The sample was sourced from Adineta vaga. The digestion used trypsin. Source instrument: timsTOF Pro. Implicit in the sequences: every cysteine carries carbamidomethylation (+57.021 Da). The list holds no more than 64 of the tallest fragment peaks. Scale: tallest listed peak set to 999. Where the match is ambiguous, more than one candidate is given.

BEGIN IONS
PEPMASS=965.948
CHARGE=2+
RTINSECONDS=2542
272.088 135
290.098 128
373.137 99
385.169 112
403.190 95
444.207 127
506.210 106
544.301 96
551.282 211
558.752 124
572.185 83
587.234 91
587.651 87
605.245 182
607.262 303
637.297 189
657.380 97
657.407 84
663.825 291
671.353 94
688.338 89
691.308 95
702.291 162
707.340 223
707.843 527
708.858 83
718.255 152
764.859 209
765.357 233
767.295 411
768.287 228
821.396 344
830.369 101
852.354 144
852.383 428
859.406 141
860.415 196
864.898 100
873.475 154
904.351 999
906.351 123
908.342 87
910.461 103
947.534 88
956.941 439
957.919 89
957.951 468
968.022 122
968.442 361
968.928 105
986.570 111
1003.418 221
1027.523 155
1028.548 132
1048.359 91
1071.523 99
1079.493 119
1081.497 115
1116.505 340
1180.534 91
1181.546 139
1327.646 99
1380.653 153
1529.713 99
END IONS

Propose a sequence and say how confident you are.
1) DSSIDSPILVHCSAGCGR [high, 99%]

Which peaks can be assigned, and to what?
272.088 -> b3-H2O | 290.098 -> b3 | 385.169 -> b4-H2O | 558.752 -> y10++ | 587.234 -> b6-H2O | 605.245 -> b6 | 607.262 -> y6 | 663.825 -> y12++ | 702.291 -> b7 | 707.340 -> y13++ | 764.859 -> y14++ | 765.357 -> y14++ iso1 | 767.295 -> y7 | 821.396 -> y15++ | 864.898 -> y16++ | 904.351 -> y8 | 910.461 -> b9-H2O | 956.941 -> parent-H2O++ | 1003.418 -> y9 | 1027.523 -> b10 | 1116.505 -> y10

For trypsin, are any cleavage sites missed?
No, none.

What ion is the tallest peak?
m/z 904.351 is due to y8, that is, the last 8 residues (HCSAGCGR), charge 1+.

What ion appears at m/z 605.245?
The ion at m/z 605.245 is b6, corresponding to the first 6 residues (DSSIDS), charge 1+.

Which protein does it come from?
protein-tyrosine-phosphatase (JYZ213_LOCUS44189, A0A815U2T5, Adineta steineri), residues 47 to 64; it is shared, with other genes numbering 6.